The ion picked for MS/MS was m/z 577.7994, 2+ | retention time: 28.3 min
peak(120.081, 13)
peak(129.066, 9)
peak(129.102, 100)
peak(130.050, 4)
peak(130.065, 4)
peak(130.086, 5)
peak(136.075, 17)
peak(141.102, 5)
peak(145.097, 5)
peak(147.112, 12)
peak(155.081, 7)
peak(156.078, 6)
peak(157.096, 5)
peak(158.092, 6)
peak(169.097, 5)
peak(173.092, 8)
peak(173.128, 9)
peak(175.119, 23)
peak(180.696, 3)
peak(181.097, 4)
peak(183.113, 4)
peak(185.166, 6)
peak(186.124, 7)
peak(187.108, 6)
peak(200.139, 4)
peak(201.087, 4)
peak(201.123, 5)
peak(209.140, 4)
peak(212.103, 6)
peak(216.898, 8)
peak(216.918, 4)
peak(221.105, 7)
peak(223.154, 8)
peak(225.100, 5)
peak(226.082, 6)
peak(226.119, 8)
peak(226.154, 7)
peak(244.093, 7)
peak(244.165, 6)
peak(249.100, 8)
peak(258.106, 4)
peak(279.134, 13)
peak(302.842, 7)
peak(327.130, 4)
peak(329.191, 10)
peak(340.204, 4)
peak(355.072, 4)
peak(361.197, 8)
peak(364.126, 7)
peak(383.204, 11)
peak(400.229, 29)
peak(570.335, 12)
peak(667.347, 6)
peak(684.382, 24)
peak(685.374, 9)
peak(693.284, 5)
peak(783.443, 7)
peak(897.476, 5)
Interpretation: GAENVNGLPAGR
Probability correct: 99%
Theoretical neutral mass: 1153.5840 Da | Backbone bonds with an ion: 7 of 11 | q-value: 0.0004 | Neutral mass: 1153.584 Da | Order taken from the database: G1-A2, G7-L8, P9-G11
Labelled peaks: 129.066 b2; 158.092 y1-NH3; 175.119 y1; 226.119 int PAG; 258.106 b3; 383.204 y4-NH3; 400.229 y4; 570.335 y6; 667.347 y7-NH3; 684.382 y7; 783.443 y8; 897.476 y9

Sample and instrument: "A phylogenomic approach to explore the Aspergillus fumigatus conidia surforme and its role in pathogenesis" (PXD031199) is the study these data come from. Experimental condition: material: conidial surface peptides (trypsin shaving); medium: potato dextrose agar. Digested with trypsin. Acquisition instrument: Q Exactive HF.